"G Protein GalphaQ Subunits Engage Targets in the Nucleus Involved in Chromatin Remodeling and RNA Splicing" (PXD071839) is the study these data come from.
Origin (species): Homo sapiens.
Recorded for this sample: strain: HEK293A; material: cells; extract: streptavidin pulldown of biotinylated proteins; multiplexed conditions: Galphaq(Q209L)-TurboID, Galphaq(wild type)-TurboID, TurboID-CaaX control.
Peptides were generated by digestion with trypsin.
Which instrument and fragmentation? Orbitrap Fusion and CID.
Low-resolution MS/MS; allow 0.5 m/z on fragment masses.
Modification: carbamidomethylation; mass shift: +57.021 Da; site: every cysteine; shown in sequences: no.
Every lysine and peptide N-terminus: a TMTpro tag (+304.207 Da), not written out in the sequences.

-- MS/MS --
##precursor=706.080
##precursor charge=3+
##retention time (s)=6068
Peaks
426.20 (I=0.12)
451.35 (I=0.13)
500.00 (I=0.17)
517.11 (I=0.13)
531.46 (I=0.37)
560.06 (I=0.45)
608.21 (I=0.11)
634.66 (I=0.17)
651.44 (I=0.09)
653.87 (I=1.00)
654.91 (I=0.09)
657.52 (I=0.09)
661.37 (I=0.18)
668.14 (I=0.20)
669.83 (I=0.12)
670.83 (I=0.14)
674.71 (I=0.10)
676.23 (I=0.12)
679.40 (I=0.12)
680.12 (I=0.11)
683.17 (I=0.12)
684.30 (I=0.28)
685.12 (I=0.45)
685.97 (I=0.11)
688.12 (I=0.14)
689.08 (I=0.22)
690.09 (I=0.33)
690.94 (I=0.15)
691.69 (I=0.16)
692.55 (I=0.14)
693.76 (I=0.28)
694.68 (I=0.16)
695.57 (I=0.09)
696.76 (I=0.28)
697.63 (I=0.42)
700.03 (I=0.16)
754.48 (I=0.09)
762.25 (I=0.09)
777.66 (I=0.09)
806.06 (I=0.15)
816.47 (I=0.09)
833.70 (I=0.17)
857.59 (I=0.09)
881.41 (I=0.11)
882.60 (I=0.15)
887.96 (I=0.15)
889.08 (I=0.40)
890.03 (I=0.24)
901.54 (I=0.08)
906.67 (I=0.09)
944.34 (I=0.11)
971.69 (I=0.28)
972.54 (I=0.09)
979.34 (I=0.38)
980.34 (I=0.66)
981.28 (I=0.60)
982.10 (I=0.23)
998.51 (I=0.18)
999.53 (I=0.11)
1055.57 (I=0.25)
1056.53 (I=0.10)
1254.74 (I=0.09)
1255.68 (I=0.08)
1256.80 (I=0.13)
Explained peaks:
- 901.54: y9
- 451.35: y9^2
- 998.51: y10 +P
- 500.00: y10^2
- 1055.57: y11 +G
- 690.09: y14^2 +NPL
- 531.46: b4^2
- 560.06: b5^2 +G
- 857.59: b12^2
- 971.69: b14^2 +LD
- 999.53: y10+i
- 1056.53: y11+i
Leading candidate: KNPLGPPGLSGSLDR, 0.98
Modifications: only the fixed ones
Chemical formula: C81[13C]14H160N22[15N]4O27
Monoisotopic mass: 2115.2297 Da
Bond coverage: 6 of 14
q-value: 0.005
Protein: AP-4 complex accessory subunit RUSC2 (RUSC2, Q8N2Y8)
Protein positions: 902-916
Neutral mass: 2115.218 Da
Stretches of unproven order: N2-L4, P7-S12, L13-D14